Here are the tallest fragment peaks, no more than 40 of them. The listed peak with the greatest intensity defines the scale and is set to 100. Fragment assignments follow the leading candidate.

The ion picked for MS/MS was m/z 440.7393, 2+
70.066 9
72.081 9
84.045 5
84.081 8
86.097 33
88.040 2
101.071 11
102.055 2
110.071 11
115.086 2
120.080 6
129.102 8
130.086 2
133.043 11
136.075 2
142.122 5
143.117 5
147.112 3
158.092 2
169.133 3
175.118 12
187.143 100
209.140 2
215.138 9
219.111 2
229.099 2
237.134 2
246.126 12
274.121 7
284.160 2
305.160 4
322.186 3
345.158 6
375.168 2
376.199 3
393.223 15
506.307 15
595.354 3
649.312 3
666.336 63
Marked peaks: 175.118 y1+ +R, 322.186 y2+ +F, 393.223 y3+ +A, 506.307 y4+ +I, 666.336 y5+ +C(cam), 215.138 b2+ +TI, 375.168 b3+ +C(cam), 158.092 y1-NH3+, 305.160 y2-NH3+, 376.199 y3-NH3+, 649.312 y5-NH3+, 187.143 a2+, 219.111 internal-AF, 246.126 internal-IC(cam)-CO, 274.121 internal-IC(cam), 345.158 internal-C(cam)IA, 86.097 immonium L/I, 120.080 immonium F, 133.043 immonium C(cam)
Sequences that fit:
#1 TIC(cam)IAFR, 55%
#2 TIC(cam)LAFR, 45%
The sequence fits with Ile and with Leu.
Neutral mass: 879.464 Da

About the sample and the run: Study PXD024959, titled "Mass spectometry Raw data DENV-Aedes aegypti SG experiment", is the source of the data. Organisms in this study: Aedes aegypti and Dengue virus. The digestion used trypsin.